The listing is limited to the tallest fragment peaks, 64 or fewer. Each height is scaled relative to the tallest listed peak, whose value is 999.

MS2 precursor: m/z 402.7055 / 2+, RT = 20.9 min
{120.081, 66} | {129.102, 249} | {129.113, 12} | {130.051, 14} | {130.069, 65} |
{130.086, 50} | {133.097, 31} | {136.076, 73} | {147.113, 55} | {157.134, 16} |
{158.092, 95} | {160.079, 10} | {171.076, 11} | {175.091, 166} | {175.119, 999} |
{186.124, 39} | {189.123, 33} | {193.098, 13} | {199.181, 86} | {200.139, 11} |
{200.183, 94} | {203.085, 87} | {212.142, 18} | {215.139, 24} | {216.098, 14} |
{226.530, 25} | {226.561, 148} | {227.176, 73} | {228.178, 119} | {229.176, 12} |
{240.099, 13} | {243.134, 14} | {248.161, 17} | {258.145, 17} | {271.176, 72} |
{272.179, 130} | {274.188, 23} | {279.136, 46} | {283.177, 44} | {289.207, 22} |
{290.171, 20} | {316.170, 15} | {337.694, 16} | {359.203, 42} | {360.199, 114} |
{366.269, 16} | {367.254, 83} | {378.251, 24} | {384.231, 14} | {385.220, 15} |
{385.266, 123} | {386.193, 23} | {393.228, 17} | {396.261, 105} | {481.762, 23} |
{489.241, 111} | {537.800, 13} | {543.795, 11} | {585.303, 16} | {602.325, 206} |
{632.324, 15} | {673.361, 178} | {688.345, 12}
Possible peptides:
* MALEGQR: probable, 95%
Modified residues: none
Elemental formula: C32H57N11O11S
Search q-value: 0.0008
From protein: Transcriptional regulator/sugar kinase (Ferpe_0326, H9UAC4)
Location: 190-196
Order taken from the database: G5-Q6
Peak identities: [(175.119, "y1"), (360.199, "y3"), (489.241, "y4"), (602.325, "y5"), (673.361, "y6"), (203.085, "b2"), (316.170, "b3"), (158.092, "y1-NH3"), (585.303, "y5-NH3"), (175.091, "a2"), (215.139, "int. LE-CO"), (243.134, "int. LE"), (129.113, "immonium R")]

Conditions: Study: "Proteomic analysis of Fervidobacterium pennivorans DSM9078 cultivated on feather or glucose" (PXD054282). The sample analysed here came from Fervidobacterium pennivorans DSM 9078. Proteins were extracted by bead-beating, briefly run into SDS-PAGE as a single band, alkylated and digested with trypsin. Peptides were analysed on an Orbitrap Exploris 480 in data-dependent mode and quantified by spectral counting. Digestion was done with trypsin. The measurements were made on Orbitrap Exploris 480.